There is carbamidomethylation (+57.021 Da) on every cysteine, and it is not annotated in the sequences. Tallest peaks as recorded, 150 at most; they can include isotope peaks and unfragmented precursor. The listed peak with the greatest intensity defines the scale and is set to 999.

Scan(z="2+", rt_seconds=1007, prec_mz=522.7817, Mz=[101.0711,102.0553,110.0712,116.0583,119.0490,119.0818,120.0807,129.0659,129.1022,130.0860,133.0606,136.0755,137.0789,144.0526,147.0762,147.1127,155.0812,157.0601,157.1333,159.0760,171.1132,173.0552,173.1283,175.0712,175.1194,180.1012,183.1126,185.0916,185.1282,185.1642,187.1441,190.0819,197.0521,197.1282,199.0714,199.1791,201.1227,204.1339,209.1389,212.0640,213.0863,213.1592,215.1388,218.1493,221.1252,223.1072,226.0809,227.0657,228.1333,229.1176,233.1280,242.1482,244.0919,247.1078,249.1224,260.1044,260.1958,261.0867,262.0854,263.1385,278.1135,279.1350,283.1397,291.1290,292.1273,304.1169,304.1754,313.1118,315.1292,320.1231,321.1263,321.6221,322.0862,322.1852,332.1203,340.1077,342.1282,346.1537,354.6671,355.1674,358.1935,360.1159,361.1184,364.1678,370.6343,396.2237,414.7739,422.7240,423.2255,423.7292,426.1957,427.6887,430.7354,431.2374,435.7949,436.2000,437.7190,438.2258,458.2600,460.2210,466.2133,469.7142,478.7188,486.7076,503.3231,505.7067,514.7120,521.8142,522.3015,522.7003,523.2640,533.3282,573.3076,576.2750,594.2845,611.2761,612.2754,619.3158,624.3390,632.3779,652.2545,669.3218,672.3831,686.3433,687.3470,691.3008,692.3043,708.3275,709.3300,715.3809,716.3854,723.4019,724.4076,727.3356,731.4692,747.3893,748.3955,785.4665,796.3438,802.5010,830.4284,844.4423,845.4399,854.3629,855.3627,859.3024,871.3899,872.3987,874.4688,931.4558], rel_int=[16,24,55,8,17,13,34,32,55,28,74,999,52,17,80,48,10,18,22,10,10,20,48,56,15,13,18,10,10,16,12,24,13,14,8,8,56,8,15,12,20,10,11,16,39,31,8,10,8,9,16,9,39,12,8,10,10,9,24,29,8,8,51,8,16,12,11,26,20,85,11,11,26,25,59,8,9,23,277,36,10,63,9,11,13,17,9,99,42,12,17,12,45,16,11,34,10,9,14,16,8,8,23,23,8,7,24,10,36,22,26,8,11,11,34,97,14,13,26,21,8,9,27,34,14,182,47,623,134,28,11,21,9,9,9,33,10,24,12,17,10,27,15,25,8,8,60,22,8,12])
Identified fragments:
y1 +K 147.1127
y2 +A 218.1493
y5 +TLA 503.3231
y7 +DE 747.3893
y8 +P 844.4423
y8(2+) 422.7240
b2 +LS 201.1227
y1-H2O 129.1022
y1-NH3 130.0860
b2-H2O 183.1126
a2 173.1283
imm. E 102.0553
y8(2+) isotope 423.2255
y8(2+) 2nd isotope 423.7292
y7 isotope 748.3955
y8 isotope 845.4399
Putative peptide: LSPDETLAAK, fairly confident
Mods: none | Mass error: -1.0 ppm | Share of listed intensity explained: 10% | Bonds covered: 5 of 9 | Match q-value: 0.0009 | Order taken from the database: L1-S2, D4-E5, T6-A8

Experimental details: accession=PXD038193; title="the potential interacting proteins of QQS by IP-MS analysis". Organism: Arabidopsis thaliana. The sample: material: anthers; time: flower stage 12-15; genotype: wild type; extract: anti-FLAG immunoprecipitation. Digested with trypsin. Run on LTQ, fragmented with HCD.